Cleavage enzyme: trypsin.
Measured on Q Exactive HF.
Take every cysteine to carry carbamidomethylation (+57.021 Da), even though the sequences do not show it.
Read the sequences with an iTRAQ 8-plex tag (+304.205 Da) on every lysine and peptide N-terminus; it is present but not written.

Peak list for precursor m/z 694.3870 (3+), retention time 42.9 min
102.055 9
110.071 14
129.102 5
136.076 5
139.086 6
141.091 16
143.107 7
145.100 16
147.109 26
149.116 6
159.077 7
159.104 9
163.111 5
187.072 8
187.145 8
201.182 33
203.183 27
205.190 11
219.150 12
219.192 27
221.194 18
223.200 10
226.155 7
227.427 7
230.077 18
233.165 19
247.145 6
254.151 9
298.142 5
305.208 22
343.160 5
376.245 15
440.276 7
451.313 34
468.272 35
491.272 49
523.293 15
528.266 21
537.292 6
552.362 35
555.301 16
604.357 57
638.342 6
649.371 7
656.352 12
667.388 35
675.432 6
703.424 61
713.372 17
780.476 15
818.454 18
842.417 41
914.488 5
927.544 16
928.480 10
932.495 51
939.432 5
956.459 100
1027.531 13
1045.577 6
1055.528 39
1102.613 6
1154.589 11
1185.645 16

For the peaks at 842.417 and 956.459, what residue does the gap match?
A residue mass of 114.043, that of asparagine (N), matches the observed gap of 114.042.

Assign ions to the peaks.
451.313 [y1 +K]; 552.362 [y2 +T]; 667.388 [y3 +D]; 780.476 [y4 +I]; 927.544 [y5 +F]; 468.272 [b1 +Y]; 555.301 [b2 +S]; 656.352 [b3 +T]; 713.372 [b4 +G]; 842.417 [b5 +E]; 956.459 [b6 +N]; 1055.528 [b7 +V]; 1154.589 [b8 +V]; 649.371 [y3-H2O]; 537.292 [b2-H2O]; 638.342 [b3-H2O]; 939.432 [b6-NH3]; 440.276 [a1]; 1027.531 [a7]; 343.160 [int ENV]; 102.055 [E immonium]; 136.076 [Y immonium]; 305.208 [cleaved tag]

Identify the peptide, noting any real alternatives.
1. YSTGENVVFIDTK [90%]

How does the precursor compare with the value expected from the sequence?
Error in ppm: +4.3 (calculated m/z 694.3840).

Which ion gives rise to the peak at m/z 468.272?
Peak at m/z 468.272, assigned b1: the first residue (Y), charge 1+.

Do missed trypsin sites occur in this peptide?
The peptide contains none.